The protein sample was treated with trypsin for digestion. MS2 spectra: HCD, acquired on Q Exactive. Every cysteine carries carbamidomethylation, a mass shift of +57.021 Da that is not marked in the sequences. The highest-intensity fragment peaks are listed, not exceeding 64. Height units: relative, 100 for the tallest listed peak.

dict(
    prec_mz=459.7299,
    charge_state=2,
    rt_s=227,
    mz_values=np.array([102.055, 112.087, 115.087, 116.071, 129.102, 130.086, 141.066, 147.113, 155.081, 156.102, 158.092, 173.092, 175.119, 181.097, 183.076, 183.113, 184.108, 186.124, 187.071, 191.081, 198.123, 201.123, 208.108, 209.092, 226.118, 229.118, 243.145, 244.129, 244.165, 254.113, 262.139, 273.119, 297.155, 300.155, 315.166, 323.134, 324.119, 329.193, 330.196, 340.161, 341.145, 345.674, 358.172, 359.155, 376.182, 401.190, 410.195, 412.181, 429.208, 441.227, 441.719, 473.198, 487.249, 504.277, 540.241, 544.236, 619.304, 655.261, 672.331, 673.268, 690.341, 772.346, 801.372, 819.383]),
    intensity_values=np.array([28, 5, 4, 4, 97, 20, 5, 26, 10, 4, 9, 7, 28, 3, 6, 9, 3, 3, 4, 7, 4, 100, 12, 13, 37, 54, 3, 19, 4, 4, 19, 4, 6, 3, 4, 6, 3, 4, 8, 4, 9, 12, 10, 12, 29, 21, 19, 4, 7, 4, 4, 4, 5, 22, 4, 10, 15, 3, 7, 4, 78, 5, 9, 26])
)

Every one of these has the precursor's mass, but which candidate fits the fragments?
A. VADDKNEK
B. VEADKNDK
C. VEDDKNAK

Select B (VEADKNDK).

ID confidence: 99%
Interpreted peaks: 147.113 [y1] | 262.139 [y2] | 376.182 [y3] | 504.277 [y4] | 619.304 [y5] | 690.341 [y6] | 345.674 [y6^2] | 819.383 [y7] | 410.195 [y7^2] | 229.118 [b2] | 300.155 [b3] | 772.346 [b7] | 129.102 [y1-H2O] | 130.086 [y1-NH3] | 244.129 [y2-H2O] | 358.172 [y3-H2O] | 359.155 [y3-NH3] | 487.249 [y4-NH3] | 672.331 [y6-H2O] | 801.372 [y7-H2O] | 401.190 [y7-H2O^2] | 201.123 [a2] | 187.071 [internal AD] | 243.145 [internal KN] | 315.166 [internal ADK] | 429.208 [internal ADKN] | 473.198 [internal DKND] | 102.055 [imm. E]